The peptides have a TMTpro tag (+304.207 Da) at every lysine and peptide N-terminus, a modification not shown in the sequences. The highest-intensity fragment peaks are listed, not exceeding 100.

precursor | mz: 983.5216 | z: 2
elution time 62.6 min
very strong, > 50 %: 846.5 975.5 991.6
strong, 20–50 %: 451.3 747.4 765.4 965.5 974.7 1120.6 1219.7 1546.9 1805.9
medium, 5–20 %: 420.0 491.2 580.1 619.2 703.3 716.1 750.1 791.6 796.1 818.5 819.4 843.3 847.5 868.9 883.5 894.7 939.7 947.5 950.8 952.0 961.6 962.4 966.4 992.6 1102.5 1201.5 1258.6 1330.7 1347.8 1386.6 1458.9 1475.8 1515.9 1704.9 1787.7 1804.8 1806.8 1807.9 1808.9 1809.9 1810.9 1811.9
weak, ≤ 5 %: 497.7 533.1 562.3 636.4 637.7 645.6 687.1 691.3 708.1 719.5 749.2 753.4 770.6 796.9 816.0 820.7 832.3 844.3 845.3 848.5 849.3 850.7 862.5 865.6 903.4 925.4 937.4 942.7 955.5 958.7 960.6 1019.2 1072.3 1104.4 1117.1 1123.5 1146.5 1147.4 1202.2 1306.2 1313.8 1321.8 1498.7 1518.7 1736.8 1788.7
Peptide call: DAQQVEPEGQEK, 0.99
Modified residues: only the fixed ones; Precursor mass error: -0.7 ppm; Matched intensity: 59%; Bond coverage: 10 of 11; Protein's organism: Mus musculus
Assigned peaks:
m/z 451.3: y1+
m/z 491.2: b2+
m/z 562.3: y2-H2O+
m/z 619.2: b3+
m/z 719.5: a4+
m/z 747.4: b4+
m/z 765.4: y4+
m/z 818.5: a5+
m/z 846.5: b5+
m/z 847.5: b5+ 13C
m/z 947.5: a6+
m/z 974.7: precursor-H2O++
m/z 975.5: b6+
m/z 991.6: y6+
m/z 992.6: y6+ 13C
m/z 1102.5: y7-H2O+
m/z 1120.6: y7+
m/z 1201.5: b8+
m/z 1219.7: y8+
m/z 1258.6: b9+
m/z 1330.7: y9-NH3+
m/z 1347.8: y9+
m/z 1386.6: b10+
m/z 1458.9: y10-NH3+
m/z 1475.8: y10+
m/z 1498.7: b11-NH3+
m/z 1515.9: b11+
m/z 1546.9: y11+

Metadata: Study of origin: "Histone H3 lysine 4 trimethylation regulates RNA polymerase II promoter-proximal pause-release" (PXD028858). Derived from Mus musculus. Sample details: strain: E14 embryonic stem cells, DPY30-mAID; material: cells; extract: immunoprecipitate; mixed conditions: vehicle (DMSO) 0 h and auxin 8 h; anti-RNA polymerase II and IgG control pull-downs. The proteins had been digested by trypsin. Mass spectrometer: Orbitrap Fusion Lumos. Fragmentation method: CID. Low-resolution MS/MS; allow 0.5 m/z on fragment masses.